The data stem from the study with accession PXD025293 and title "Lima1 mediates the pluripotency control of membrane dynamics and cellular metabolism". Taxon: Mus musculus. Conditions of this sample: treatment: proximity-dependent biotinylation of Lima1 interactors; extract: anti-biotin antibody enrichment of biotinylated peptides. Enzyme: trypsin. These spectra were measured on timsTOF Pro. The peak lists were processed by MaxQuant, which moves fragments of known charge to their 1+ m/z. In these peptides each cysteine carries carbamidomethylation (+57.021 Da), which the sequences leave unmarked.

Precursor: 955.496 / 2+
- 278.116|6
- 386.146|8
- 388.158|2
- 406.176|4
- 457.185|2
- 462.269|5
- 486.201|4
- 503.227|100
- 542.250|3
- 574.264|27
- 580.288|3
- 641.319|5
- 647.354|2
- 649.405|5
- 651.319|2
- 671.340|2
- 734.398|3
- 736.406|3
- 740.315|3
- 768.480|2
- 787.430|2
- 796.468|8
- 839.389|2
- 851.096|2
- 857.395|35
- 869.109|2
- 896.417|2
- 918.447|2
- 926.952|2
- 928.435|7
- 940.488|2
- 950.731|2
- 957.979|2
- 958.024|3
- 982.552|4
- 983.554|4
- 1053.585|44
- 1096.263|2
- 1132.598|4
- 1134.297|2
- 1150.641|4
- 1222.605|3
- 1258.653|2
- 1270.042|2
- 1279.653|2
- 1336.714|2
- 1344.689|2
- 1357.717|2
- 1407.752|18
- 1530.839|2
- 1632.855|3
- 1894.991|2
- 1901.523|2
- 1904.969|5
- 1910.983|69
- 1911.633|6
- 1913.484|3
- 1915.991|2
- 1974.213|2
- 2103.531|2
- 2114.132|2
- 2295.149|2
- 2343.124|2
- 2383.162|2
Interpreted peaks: 278.116: y2; 406.176: y3; 503.227: y4; 574.264: y5; 857.395: y7; 928.435: y8; 649.405: b6; 796.468: b7; 982.552: b8; 1053.585: b9; 1150.641: b10; 1336.714: b11; 1407.752: b12; 1632.855: b14; 486.201: y4-17; 768.480: a7; 386.146: int(PQC); 457.185: int(APQC); 542.250: int(HFWA); 580.288: int(PWAPQ); 740.315: int(PWAPQC); 983.554: b8 isotope
Peptide: SLLVVHFWAPWAPQCV [0.99]
Molecular formula: C93H132N22O20S
Monoisotopic mass: 1908.9709 Da
Bond coverage: 9 of 15
Protein: Glutaredoxin-3 (Glrx3, Q9CQM9)
Species: Mus musculus
Precursor neutral mass: 1908.977 Da
Peptide ends: one end was not made by the enzyme